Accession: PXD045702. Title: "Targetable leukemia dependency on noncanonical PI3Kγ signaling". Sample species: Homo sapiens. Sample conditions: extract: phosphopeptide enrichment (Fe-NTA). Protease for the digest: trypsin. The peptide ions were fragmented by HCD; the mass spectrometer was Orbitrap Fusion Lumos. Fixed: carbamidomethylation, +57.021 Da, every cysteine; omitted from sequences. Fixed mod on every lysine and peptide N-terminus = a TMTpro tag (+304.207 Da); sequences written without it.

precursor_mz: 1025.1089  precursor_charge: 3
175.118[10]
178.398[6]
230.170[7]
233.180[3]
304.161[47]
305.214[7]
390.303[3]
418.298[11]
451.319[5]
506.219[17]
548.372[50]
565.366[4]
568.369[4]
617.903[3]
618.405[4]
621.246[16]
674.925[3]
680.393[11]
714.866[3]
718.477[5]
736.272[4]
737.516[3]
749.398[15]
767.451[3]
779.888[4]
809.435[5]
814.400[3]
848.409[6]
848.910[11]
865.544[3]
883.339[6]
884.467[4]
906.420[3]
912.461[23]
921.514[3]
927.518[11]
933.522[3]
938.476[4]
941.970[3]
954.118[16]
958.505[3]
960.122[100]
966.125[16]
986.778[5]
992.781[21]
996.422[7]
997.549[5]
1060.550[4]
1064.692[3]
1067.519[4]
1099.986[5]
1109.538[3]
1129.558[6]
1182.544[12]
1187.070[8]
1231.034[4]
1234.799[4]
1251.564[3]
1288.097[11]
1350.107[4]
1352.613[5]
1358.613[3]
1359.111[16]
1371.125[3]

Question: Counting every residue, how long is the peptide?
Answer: It contains 19 residues.

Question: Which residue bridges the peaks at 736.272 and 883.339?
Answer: The residue matching the gap of 147.067 is phenylalanine (F), residue mass 147.068.

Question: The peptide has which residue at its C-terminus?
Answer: It is arginine (R).

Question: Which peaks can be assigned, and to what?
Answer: y1 = 175.118, y2 = 304.161, y4 = 506.219, y5 = 621.246, y6 = 736.272, y7 = 883.339, y8 = 996.422, y9++ = 714.866, b1 = 418.298, b2 = 565.366, b3 = 680.393, b4 = 809.435, b5 = 938.476, b6 = 1067.519, b7 = 1182.544, b8-H3PO4 = 1251.564, a1 = 390.303, tag ion = 305.214

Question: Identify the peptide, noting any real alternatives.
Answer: LFDEEEDS(ph)S(ph)EKLFDDSDER
Probability: 0.99